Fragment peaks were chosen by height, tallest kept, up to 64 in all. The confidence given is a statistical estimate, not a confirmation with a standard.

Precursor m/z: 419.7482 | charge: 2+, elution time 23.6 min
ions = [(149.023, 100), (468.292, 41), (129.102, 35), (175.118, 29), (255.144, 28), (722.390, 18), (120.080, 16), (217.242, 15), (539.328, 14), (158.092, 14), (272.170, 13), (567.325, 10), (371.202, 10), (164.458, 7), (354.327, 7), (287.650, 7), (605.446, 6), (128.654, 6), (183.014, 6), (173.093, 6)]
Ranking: {"VDRPVPR": "90%"}
Mods: none | Formula: C36H63N13O10 | Error: -0.3 ppm | Matched intensity: 46% | Cleavages seen: 3 of 6 | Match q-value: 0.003 | Measured neutral mass: 837.482 Da
Annotation:
y1-NH3 158.092
y1 175.118
y2-NH3 255.144
y2 272.170
b3 371.202
y4 468.292
a5 539.328
b5 567.325
y6-NH3 722.390

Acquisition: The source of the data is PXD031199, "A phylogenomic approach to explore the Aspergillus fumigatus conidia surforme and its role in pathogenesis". Sample conditions: material: conidial surface peptides (trypsin shaving); medium: potato dextrose agar. The enzyme used for digestion was trypsin. Data acquired on Q Exactive HF.